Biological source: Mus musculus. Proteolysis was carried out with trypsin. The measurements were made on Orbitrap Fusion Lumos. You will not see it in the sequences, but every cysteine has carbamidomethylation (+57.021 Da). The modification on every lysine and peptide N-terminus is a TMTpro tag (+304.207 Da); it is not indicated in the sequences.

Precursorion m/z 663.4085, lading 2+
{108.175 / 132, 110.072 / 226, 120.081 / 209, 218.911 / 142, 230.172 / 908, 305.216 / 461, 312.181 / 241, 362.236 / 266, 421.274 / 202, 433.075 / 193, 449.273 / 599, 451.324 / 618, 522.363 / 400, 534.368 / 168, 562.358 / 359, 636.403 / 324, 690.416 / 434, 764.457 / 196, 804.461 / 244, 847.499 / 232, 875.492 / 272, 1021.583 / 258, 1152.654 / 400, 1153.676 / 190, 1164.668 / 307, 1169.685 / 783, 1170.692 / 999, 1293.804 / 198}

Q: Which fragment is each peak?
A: y1 at 451.324 | y2 at 522.363 | y3 at 636.403 | y4 at 764.457 | b1 at 362.236 | b2 at 449.273 | b3 at 562.358 | b4 at 690.416 | b5 at 804.461 | b6 at 875.492 | a2 at 421.274 | a3 at 534.368 | a6 at 847.499 | intact tag at 305.216

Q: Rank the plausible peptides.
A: GSIQNAK
Est. probability: 99%

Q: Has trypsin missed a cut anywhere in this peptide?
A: Count: 0.

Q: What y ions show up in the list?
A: y1, y2, y3 and y4.

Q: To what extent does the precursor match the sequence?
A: The calculated value is m/z 663.4053, and the resulting error is +4.9 ppm.